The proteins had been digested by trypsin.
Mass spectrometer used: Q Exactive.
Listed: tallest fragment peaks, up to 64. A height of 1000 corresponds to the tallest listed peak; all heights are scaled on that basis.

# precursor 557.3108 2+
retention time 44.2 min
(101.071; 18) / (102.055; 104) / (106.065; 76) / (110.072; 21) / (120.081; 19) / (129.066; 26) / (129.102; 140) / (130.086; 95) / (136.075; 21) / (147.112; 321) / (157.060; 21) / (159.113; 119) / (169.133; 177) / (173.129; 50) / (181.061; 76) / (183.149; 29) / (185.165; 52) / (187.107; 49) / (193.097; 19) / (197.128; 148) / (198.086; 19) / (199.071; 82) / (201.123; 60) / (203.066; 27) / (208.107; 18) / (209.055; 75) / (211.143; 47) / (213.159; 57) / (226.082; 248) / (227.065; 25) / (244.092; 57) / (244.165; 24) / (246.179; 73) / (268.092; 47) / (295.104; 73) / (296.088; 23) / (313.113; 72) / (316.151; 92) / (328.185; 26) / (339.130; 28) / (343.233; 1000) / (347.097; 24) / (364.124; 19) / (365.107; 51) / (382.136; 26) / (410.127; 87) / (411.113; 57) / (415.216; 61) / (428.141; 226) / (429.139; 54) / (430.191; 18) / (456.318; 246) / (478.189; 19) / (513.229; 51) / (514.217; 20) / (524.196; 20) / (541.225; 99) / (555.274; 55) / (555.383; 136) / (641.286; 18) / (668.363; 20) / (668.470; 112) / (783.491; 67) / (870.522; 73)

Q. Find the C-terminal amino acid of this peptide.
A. Lysine (K).

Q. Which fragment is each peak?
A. 147.112 is y1, 246.179 is y2, 343.233 is y3, 456.318 is y4, 555.383 is y5, 668.470 is y6, 783.491 is y7, 870.522 is y8, 244.092 is b2, 129.102 is y1-H2O, 130.086 is y1-NH3, 226.082 is b2-H2O, 227.065 is b2-NH3, 313.113 is b3-H2O, 428.141 is b4-H2O, 541.225 is b5-H2O, 641.286 is b6-NH3, 102.055 is a1, 169.133 is internal PV-CO, 183.149 is internal IP-CO, 185.165 is internal LV-CO, 197.128 is internal PV, 203.066 is internal SD, 211.143 is internal IP, 213.159 is internal LV, 316.151 is internal SDL, 328.185 is internal DLV, 415.216 is internal SDLV, 430.191 is internal NSDL

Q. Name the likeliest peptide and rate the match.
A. ENSDLVIPVK
Est. probability: 99%
Other possibilities: nothing close

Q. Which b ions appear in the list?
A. b2.

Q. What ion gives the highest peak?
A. The ion observed at m/z 343.233 is y3. It represents the last 3 residues (PVK), charge 1+.